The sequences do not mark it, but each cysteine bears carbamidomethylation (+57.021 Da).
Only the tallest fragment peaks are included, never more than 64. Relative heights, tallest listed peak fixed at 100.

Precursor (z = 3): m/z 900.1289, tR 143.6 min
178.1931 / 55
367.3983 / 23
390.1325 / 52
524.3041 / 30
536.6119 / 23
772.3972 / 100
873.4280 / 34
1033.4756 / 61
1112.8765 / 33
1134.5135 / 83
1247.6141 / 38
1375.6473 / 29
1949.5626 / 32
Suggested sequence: MEELLLAPALLEQLTCTPGSGELGR (probable, 90%)
Mods: only the fixed ones | Molecular formula: C116H196N30O39S2 | Precursor mass error: -2.5 ppm | Explained intensity: 72% | Bond coverage: 7 of 24 | Protein's organism: Homo sapiens | Measured neutral mass: 2697.365 Da
Ion assignments:
| m/z | ion |
|---|---|
| 390.13 | b3 |
| 524.30 | int PALLE |
| 772.40 | y8 |
| 873.43 | y9 |
| 1033.48 | y10 |
| 1134.51 | y11 |
| 1247.61 | y12 |
| 1375.65 | y13 |

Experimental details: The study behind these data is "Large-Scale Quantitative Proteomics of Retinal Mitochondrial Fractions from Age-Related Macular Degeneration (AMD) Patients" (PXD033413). Sample organism: Homo sapiens. Experimental condition: material: retinal pigment epithelium, organelle-enriched fraction; clinical group: no AMD (Minnesota Grading System stage 1). The sample was digested using trypsin. Spectrometer: Orbitrap Fusion Lumos.